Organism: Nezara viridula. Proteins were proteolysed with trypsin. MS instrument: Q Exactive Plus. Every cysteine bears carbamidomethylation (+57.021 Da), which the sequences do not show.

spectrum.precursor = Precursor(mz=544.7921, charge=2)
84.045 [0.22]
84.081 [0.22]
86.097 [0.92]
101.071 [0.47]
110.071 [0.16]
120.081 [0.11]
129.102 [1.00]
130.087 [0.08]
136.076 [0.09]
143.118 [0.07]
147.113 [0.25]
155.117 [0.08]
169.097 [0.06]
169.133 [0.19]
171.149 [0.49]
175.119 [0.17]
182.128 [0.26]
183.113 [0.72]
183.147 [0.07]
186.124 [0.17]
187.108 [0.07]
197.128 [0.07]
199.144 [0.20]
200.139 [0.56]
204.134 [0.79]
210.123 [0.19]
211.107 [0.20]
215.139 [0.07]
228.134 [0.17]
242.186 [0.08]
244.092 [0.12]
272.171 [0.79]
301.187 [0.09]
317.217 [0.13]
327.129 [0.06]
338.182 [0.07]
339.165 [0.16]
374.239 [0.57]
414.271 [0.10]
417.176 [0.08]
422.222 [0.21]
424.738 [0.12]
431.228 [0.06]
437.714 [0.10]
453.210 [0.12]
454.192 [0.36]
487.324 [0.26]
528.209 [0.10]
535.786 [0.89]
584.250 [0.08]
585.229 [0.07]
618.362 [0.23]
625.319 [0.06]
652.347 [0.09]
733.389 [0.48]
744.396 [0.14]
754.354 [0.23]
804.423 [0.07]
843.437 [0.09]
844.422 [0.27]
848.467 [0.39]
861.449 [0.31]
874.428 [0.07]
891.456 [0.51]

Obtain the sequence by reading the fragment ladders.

The 2+ precursor ion, m/z 544.7921, has neutral mass 1087.570 Da.

Here is the y series, read from the C-terminus and starting from water plus a proton (19.018):
y1 147.113: +128.095 = K
y2 204.134: +57.021 = G
y3 317.217: +113.083 = L/I
y4 374.239: +57.022 = G
y5 487.324: +113.085 = L/I
y6 618.362: +131.038 = M
y7 733.389: +115.027 = D
y8 861.449: +128.060 = Q
Subtracting the last y ion from MH+: 227.13 = possibly A + R, or L/I + N, or Q + V (order not shown)

What the steps support is [227.13 Da]QDMLGLGK; they leave the rest open. L is written for L/I.

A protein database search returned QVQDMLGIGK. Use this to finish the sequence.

QV weighs 227.127, for the gap of 227.13.
The peptide's calculated mass is 1087.570 Da.

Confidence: 99%
Peaks accounted for: y1 +K 147.113, y2 +G 204.134, y3 +I 317.217, y4 +G 374.239, y5 +L 487.324, y6 +M 618.362, y7 +D 733.389, y8 +Q 861.449, y8++ 431.228, b2 +QV 228.134, y1-H2O 129.102, y1-NH3 130.087, y2-H2O 186.124, y2-NH3 187.108, y8-H2O 843.437, y8-NH3 844.422, y8-H2O++ 422.222, b2-H2O 210.123, b2-NH3 211.107, b3-H2O 338.182, b3-NH3 339.165, b4-H2O 453.210, b4-NH3 454.192, b5-H2O 584.250, b5-NH3 585.229, b7-H2O 754.354, a1 101.071, a2 200.139, precursor-H2O++ 535.786, int QD 244.092, imm. Q-NH3 84.045, imm. K-NH3 84.081, imm. L/I 86.097